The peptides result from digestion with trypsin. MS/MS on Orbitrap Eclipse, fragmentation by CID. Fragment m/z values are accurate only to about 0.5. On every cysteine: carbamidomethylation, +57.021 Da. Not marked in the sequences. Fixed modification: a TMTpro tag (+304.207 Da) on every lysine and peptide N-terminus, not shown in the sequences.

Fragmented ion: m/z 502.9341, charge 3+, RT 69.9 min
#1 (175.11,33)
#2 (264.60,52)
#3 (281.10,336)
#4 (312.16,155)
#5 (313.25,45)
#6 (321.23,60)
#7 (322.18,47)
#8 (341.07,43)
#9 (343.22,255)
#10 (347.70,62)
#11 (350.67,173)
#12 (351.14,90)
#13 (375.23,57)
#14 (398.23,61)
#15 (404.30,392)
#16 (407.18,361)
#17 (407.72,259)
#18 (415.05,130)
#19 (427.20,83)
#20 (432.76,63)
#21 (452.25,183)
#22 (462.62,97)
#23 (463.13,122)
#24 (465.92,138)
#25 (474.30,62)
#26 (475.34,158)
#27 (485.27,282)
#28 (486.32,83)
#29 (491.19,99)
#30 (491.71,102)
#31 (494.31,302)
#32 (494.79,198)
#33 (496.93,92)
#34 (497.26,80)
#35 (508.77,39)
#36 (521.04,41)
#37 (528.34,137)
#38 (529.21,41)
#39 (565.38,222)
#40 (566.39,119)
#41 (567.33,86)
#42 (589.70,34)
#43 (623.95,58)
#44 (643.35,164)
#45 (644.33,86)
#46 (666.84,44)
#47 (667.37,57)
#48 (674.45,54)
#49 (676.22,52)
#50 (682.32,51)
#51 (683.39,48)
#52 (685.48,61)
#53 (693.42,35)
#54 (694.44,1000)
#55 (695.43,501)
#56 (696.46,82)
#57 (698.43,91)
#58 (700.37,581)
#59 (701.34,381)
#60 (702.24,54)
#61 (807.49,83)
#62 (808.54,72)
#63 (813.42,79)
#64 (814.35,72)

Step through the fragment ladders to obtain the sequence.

A neutral mass of 1505.780 Da follows from the precursor at m/z 502.9341 with charge 3+.

y fragments, read from the C-terminus, starting with one water and one proton (19.018):
y1 175.11: +156.09 = R
y2 312.16: +137.05 = H
y3 427.20: +115.04 = D
y5 643.35: +216.15 = a gap, perhaps D + T, or E + S
y6 700.37: +57.02 = G
y7 813.42: +113.05 = L/I
Spacing between the final y ion and MH+: 693.37 = unidentified residues

b ions in order from the N-terminus, measured from a proton (1.007):
b1 452.25: +451.24 = F with the terminal +304.21
b2 565.38: +113.13 = L/I
b3 694.44: +129.06 = E
b4 807.49: +113.05 = L/I

These steps get as far as FLELG<216.15>DHR, leaving the gaps open. Each L may be isoleucine.

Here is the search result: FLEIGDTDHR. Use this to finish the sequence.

Gap 216.15 -> DT (216.075)
Its calculated mass is 1505.780 Da, and the precursor gives 1505.780.

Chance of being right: 99%
Explained peaks: 175.11 -> y1, 312.16 -> y2, 350.67 -> y6++, 404.30 -> b4++, 407.18 -> y7++, 427.20 -> y3, 432.76 -> b5++, 452.25 -> b1, 496.93 -> p-H2O+++, 528.34 -> y4 or y9++, 565.38 -> b2, 643.35 -> y5, 644.33 -> y5 iso1, 666.84 -> b9++, 682.32 -> y6-H2O, 694.44 -> b3, 695.43 -> b3 iso1, 700.37 -> y6, 807.49 -> b4, 813.42 -> y7